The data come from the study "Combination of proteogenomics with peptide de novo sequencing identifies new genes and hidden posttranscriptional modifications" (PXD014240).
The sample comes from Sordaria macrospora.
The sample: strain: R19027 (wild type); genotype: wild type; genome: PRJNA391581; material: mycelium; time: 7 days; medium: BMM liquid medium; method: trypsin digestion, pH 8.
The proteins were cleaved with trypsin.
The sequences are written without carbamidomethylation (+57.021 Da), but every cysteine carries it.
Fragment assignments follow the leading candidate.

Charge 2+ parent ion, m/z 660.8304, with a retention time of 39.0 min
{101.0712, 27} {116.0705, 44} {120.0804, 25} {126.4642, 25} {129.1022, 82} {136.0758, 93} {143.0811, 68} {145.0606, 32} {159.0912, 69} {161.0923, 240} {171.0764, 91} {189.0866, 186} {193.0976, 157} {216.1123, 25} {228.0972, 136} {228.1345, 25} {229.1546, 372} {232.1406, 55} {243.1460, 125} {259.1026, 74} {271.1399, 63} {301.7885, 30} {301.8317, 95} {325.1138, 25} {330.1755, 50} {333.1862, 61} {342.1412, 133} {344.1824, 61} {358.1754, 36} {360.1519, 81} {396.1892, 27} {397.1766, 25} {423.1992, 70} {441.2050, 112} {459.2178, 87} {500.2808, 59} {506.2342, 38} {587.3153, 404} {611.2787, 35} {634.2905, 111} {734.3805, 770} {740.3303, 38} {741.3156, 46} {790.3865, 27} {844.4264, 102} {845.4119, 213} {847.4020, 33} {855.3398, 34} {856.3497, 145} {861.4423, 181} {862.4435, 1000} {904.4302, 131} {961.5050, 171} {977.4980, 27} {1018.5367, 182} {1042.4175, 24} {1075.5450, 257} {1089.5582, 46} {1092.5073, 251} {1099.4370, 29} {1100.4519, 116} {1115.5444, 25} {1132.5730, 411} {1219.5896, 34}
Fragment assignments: y(2) +PL (229.1546), y(3) +D (344.1824), y(4) +R (500.2808), y(5) +S (587.3153), y(6) +F (734.3805), y(7) +Q (862.4435), y(8) +V (961.5050), y(9) +G (1018.5367), y(10) +G (1075.5450), y(11) +G (1132.5730), y(12) +S (1219.5896), b(2) +TS (189.0866), b(5) +GGG (360.1519), b(6) +V (459.2178), b(10) (977.4980), b(11) +D (1092.5073), y(7)-18 (844.4264), y(7)-17 (845.4119), y(11)-17 (1115.5444), b(2)-18 (171.0764), b(3)-18 (228.0972), b(5)-18 (342.1412), b(6)-18 (441.2050), a(2) (161.0923), internal-SG (145.0606), internal-VQ (228.1345), internal-SGGG (259.1026), internal-GGGV (271.1399), internal-FSRD (506.2342), imm(Q) (101.0712), imm(F) (120.0804)
Proposed sequence: TSGGGVQFSRDPL
Match probability: 99%
PTMs: none; Calculated mass: 1319.6470 Da; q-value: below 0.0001; From protein: Ribosomal eL28/Mak16 domain-containing protein (SMACR_07107, A0A8S8ZJB6); Location: 26-38; Protein's organism: Sordaria macrospora; Precursor neutral mass: 1319.646 Da; Specificity: one end was not made by the enzyme; Order taken from the database: P12-L13